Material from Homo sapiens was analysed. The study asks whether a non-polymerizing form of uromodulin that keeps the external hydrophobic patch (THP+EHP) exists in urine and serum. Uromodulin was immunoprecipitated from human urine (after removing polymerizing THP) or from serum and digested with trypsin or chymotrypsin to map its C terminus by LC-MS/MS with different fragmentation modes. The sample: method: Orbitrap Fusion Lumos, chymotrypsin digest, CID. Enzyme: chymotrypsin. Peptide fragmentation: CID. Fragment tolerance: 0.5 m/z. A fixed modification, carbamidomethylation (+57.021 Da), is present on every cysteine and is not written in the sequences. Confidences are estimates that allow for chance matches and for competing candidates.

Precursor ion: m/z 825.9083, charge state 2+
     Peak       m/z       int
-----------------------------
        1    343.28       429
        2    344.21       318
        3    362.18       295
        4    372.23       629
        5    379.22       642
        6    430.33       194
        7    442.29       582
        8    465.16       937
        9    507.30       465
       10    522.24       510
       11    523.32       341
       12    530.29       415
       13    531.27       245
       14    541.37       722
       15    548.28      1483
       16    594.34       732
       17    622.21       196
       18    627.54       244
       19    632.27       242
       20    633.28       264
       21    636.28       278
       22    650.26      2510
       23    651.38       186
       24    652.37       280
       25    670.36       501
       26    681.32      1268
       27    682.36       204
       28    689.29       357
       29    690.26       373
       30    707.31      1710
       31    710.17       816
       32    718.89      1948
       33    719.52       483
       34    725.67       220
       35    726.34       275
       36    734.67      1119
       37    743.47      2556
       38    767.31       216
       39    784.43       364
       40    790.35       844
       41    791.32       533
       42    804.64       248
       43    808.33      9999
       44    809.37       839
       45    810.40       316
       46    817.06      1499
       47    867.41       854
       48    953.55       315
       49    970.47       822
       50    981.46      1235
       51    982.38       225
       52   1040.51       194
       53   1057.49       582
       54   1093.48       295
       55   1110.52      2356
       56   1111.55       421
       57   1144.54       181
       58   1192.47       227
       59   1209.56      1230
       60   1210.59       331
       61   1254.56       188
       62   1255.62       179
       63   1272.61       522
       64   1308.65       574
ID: TIQVVENGESSQGRF (0.99)
Modifications: none
Molecular formula: C69H111N21O26
Precursor error: +0.7 ppm
Intensity explained: 46%
Protein match: Uromodulin (UMOD, P07911)
Position in protein: 534-548
Measured neutral mass: 1649.802 Da
Cleavage: one end was not made by the enzyme
Order not shown by the fragments: T1-I2, G8-E9, G13-R14
Labelled peaks: b14++ at 743.47, y10 at 1110.52, y13++ at 718.89, precursor-H2O++ at 817.06, y6 at 681.32, y9 at 981.46, y11 at 1209.56, y8 at 867.41, b9 at 970.47, y5 at 594.34, b5 at 541.37, y3 at 379.22, b10 at 1057.49, b4 at 442.29, y12 at 1308.65, b12 at 1272.61, b6 at 670.36, y4 at 507.30, b3 at 343.28, y10 iso1 at 1111.55, b7 at 784.43, y11 iso1 at 1210.59, b9-NH3 at 953.55, y3-NH3 at 362.18, y10-NH3 at 1093.48, b6-H2O at 652.37, y11-NH3 at 1192.47, y9 iso1 at 982.38, b7-NH3 at 767.31, y6 iso1 at 682.36, b10-NH3 at 1040.51, b12-H2O at 1254.56, b11 at 1144.54